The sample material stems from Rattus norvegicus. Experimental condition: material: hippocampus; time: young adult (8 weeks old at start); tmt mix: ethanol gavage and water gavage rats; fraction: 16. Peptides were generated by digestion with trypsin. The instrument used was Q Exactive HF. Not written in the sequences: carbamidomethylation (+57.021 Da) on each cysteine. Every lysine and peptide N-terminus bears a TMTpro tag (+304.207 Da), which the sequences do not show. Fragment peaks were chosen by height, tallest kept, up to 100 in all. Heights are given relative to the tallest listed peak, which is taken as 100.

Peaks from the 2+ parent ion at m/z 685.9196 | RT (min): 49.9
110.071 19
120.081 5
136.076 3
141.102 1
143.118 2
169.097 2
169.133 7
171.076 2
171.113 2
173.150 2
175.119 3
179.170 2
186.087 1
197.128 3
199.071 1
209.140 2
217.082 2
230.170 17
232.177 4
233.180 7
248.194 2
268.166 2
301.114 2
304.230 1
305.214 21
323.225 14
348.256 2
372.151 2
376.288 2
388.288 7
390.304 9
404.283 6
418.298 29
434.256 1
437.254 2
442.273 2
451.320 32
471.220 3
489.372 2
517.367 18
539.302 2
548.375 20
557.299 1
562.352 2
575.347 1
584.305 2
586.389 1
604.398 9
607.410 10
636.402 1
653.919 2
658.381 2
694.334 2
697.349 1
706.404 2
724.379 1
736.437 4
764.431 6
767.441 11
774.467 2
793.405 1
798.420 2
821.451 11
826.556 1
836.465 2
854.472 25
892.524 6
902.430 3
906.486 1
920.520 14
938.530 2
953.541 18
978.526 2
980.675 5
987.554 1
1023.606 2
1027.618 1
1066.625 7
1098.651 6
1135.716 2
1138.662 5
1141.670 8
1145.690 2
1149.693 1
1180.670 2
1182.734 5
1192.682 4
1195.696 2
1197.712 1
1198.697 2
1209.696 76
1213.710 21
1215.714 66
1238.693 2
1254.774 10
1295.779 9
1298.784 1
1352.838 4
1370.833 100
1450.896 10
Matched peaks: y1 +K (451.320), y3 +GV (607.410), y4 +C (767.441), y5 +S (854.472), y6 +V (953.541), b1 +L (418.298), b2 +V (517.367), b3 +S (604.398), b4 +C (764.431), b5 +G (821.451), b6 +V (920.520), y5-H2O (836.465), b3-H2O (586.389), a1 (390.304), a2 (489.372), a4 (736.437), a6 (892.524), precursor (1370.833), cleaved tag (305.214)
Peptide call: LVSCGVK - secure, 99%
Elemental formula: C48[13C]14H109N11[15N]4O16S; Theoretical neutral mass: 1369.8249 Da; Mass error: -0.1 ppm; Share of listed intensity explained: 42%; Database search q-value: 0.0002; Measured neutral mass: 1369.825 Da